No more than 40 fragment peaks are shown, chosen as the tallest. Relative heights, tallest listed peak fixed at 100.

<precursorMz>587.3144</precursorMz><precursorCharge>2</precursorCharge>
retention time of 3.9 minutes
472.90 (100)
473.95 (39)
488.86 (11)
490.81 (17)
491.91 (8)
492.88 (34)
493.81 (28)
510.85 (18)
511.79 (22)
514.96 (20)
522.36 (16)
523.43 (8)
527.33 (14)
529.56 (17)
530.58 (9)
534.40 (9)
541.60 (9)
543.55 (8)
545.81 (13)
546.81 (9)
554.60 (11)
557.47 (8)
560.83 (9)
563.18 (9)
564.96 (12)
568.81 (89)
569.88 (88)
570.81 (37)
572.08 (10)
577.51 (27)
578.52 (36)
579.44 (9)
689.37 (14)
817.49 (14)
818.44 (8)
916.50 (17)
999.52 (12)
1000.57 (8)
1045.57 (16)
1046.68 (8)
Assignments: 689.37 y6; 817.49 y7; 916.50 y8; 1045.57 y9; 999.52 b9; 578.52 p-H2O++; 818.44 y7 isotope; 1000.57 b9 isotope; 1046.68 y9 isotope
Proposed peptide: KEVQSQLADR - 99%
Mods: none; Monoisotopic mass: 1172.6149 Da; Mass error: -0.6 ppm; Share of listed intensity explained: 16%; Bond coverage: 5 of 9; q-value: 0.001; Protein: Protein CIP2A (Cip2a, Q8BWY9)

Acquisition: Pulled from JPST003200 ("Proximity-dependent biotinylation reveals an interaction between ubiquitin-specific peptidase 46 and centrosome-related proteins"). Sample from Mus musculus. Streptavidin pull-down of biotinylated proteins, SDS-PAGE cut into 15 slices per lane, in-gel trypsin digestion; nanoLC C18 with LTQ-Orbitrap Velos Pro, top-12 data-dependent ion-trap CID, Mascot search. Conditions of this sample: strain: Neuro2a; material: cells; treatment: biotin; extract: streptavidin pull-down, SDS-PAGE gel slice, in-gel trypsin digest; method: nanoLC C18, LTQ-Orbitrap Velos Pro, data-dependent CID. Proteins were cut into peptides with trypsin. Expect fragment mass errors of up to 0.5 m/z.